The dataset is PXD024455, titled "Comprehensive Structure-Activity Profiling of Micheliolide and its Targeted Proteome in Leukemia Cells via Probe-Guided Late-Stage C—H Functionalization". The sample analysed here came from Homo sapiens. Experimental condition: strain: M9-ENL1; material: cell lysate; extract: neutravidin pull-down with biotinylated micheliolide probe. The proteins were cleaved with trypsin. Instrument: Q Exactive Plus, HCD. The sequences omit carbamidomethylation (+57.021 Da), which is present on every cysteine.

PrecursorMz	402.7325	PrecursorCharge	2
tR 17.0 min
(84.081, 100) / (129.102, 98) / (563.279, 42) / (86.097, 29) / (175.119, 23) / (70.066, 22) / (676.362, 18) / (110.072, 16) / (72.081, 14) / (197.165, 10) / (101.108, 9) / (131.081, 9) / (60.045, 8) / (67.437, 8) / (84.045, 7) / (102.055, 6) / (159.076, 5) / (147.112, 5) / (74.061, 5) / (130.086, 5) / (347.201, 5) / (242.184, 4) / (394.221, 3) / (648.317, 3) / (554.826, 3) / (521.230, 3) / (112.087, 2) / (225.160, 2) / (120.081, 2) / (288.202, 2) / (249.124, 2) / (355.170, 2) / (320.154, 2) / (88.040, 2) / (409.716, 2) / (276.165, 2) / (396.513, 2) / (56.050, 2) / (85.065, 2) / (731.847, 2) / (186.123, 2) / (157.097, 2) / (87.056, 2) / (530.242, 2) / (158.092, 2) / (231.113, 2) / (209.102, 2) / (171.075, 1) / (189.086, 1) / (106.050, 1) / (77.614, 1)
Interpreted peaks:
imm S: 60.045
imm T: 74.061
imm E-H2O: 84.045
imm K-NH3: 84.081
imm L/I: 86.097
a(1): 101.108
imm E: 102.055
imm R-NH3: 112.087
y(1)-NH3: 158.092
y(1): 175.119
b(2)-NH3: 225.160
b(2): 242.184
y(2): 276.165
y(3): 347.201
parent-NH3²⁺: 394.221
y(5): 563.279
y(6): 676.362
Putative peptide: KLSEATR
Estimated probability: 99%
Close rivals: nothing close
Mods: none; Intensity explained: 53%; Bonds covered: 5 of 6; Protein's organism: Homo sapiens; Residues whose order the peaks leave open: S3-E4